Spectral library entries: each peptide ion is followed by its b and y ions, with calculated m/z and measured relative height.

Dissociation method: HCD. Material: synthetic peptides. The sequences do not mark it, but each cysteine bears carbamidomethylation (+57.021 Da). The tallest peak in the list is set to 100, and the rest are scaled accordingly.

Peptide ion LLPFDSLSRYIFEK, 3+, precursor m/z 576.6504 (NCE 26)
147.113 = 2% = y(1); 227.175 = 10% = b(2); 276.155 = 1% = y(2); 423.224 = 1% = y(3); 571.814 = 2% = y(9) 2+
629.327 = 7% = y(10) 2+; 702.862 = 10% = y(11) 2+; 751.388 = 100% = y(12) 2+; 807.930 = 1% = y(13) 2+

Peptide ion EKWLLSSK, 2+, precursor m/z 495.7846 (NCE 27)
147.113 = 8% = y(1); 234.145 = 11% = y(2); 258.145 = 5% = b(2); 321.177 = 34% = y(3); 431.263 = 20% = y(7) 2+
434.261 = 41% = y(4); 444.224 = 11% = b(3); 547.345 = 39% = y(5); 557.308 = 3% = b(4); 670.392 = 1% = b(5)
733.424 = 100% = y(6)

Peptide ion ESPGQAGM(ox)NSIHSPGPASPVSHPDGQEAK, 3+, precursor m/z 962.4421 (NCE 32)
147.113 = 8% = y(1); 217.082 = 8% = b(2); 218.150 = 29% = y(2); 347.193 = 5% = y(3); 532.273 = 39% = y(5)
570.252 = 8% = b(6); 582.786 = 29% = y(11) 2+; 626.302 = 13% = y(12) 2+; 647.299 = 8% = y(6); 710.347 = 29% = y(14) 2+
738.857 = 11% = y(15) 2+; 744.352 = 100% = y(7); 787.384 = 71% = y(16) 2+; 830.900 = 24% = y(17) 2+; 881.411 = 16% = y(8)
899.429 = 29% = y(18) 2+; 968.443 = 26% = y(9); 1056.509 = 8% = y(21) 2+; 1158.537 = 32% = y(23) 2+; 1164.564 = 45% = y(11)
1194.056 = 24% = y(24) 2+; 1251.596 = 16% = y(12); 1286.596 = 13% = y(26) 2+; 1335.122 = 11% = y(27) 2+; 1419.686 = 8% = y(14)
1476.708 = 5% = y(15); 1573.760 = 24% = y(16); 1660.792 = 5% = y(17)

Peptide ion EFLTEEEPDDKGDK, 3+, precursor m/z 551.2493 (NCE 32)
147.113 = 9% = y(1); 262.140 = 2% = y(2); 277.118 = 21% = b(2); 281.645 = 8% = y(5) 2+; 319.161 = 12% = y(3)
339.159 = 1% = y(6) 2+; 387.685 = 51% = y(7) 2+; 390.202 = 2% = b(3); 447.256 = 18% = y(4); 452.206 = 3% = y(8) 2+
516.728 = 14% = y(9) 2+; 562.283 = 15% = y(5); 581.249 = 23% = y(10) 2+; 631.773 = 77% = y(11) 2+; 677.310 = 10% = y(6)
688.315 = 20% = y(12) 2+; 749.335 = 1% = b(6); 761.849 = 1% = y(13) 2+; 774.363 = 100% = y(7); 903.405 = 19% = y(8)
1032.448 = 24% = y(9); 1161.491 = 8% = y(10); 1262.538 = 2% = y(11)

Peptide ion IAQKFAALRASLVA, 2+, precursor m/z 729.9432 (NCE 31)
185.128 = 15% = b(2); 189.123 = 9% = y(2); 313.187 = 21% = b(3); 441.282 = 5% = b(4); 500.309 = 4% = b(9) 2+
573.853 = 14% = y(11) 2+; 579.343 = 15% = b(11) 2+; 588.350 = 16% = b(5); 616.378 = 9% = y(6); 635.885 = 21% = b(12) 2+
637.883 = 9% = y(12) 2+; 659.388 = 7% = b(6); 673.401 = 12% = y(13) 2+; 685.419 = 21% = b(13) 2+; 800.499 = 23% = y(8)
871.536 = 55% = y(9); 999.610 = 2% = b(9); 1018.604 = 100% = y(10); 1146.699 = 34% = y(11); 1157.679 = 4% = b(11)
1270.763 = 6% = b(12); 1274.758 = 7% = y(12)

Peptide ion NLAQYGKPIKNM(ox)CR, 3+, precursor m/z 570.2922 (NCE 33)
175.119 = 3% = y(1); 228.134 = 51% = b(2); 299.171 = 21% = b(3); 335.150 = 2% = y(2); 362.665 = 3% = y(5) 2+
427.230 = 3% = b(4); 467.733 = 23% = y(7) 2+; 482.185 = 3% = y(3); 531.781 = 6% = y(8) 2+; 560.292 = 19% = y(9) 2+
596.228 = 13% = y(4); 641.823 = 47% = y(10) 2+; 647.315 = 2% = b(6); 705.853 = 26% = y(11) 2+; 724.323 = 14% = y(5)
741.371 = 100% = y(12) 2+; 797.913 = 4% = y(13) 2+; 837.407 = 3% = y(6); 872.462 = 3% = b(8); 934.460 = 54% = y(7)
1062.555 = 1% = y(8); 1119.576 = 5% = y(9); 1282.640 = 2% = y(10)

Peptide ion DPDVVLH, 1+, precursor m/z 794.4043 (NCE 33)
156.077 = 98% = y(1); 213.087 = 18% = b(2); 269.161 = 85% = y(2); 328.114 = 100% = b(3); 368.229 = 24% = y(3)
427.182 = 100% = b(4); 467.298 = 21% = y(4); 526.251 = 74% = b(5); 639.335 = 22% = b(6); 679.377 = 28% = y(6)

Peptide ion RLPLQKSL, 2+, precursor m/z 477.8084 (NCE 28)
132.102 = 37% = y(1); 219.134 = 57% = y(2); 270.192 = 12% = b(2); 347.229 = 17% = y(3); 412.261 = 73% = b(7) 2+
480.329 = 36% = b(4); 608.388 = 100% = b(5); 736.483 = 39% = b(6)

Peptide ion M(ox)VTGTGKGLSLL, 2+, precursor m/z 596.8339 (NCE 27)
132.102 = 39% = y(1); 245.186 = 27% = y(2); 247.111 = 52% = b(2); 348.159 = 53% = b(3); 431.229 = 8% = b(9) 2+
474.745 = 19% = b(10) 2+; 531.287 = 19% = b(11) 2+; 687.440 = 11% = y(7); 788.488 = 11% = y(8); 845.509 = 69% = y(9)
861.450 = 16% = b(9); 946.557 = 100% = y(10); 948.482 = 53% = b(10); 1061.566 = 17% = b(11)

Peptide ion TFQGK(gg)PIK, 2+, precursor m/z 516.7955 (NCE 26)
147.113 = 13% = y(1); 249.123 = 36% = b(2); 357.250 = 29% = y(3); 377.182 = 8% = b(3); 392.737 = 18% = y(6) 2+
466.272 = 18% = y(7) 2+; 599.388 = 5% = y(4); 656.409 = 65% = y(5); 676.341 = 6% = b(5); 784.468 = 100% = y(6)
886.478 = 7% = b(7); 931.536 = 7% = y(7)

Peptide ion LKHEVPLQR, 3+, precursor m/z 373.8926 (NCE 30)
175.119 = 14% = y(1); 242.186 = 4% = b(2); 254.648 = 6% = b(4) 2+; 257.161 = 37% = y(4) 2+; 303.178 = 32% = y(2)
304.182 = 10% = b(5) 2+; 352.708 = 2% = b(6) 2+; 379.245 = 5% = b(3); 416.262 = 39% = y(3); 439.746 = 5% = y(7) 2+
508.288 = 15% = b(4); 513.314 = 100% = y(4); 607.356 = 4% = b(5); 612.383 = 5% = y(5); 741.425 = 6% = y(6)

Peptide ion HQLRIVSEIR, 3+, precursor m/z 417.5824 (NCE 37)
175.119 = 61% = y(1); 266.125 = 19% = b(2); 268.159 = 27% = b(4) 2+; 288.203 = 100% = y(2); 324.701 = 4% = b(5) 2+
374.235 = 4% = b(6) 2+; 379.209 = 6% = b(3); 417.246 = 7% = y(3); 417.751 = 6% = b(7) 2+; 436.769 = 5% = y(7) 2+
482.272 = 4% = b(8) 2+; 493.311 = 24% = y(8) 2+; 504.278 = 41% = y(4); 535.310 = 3% = b(4); 557.341 = 49% = y(9) 2+
603.346 = 31% = y(5); 648.394 = 2% = b(5); 716.430 = 20% = y(6); 963.537 = 2% = b(8)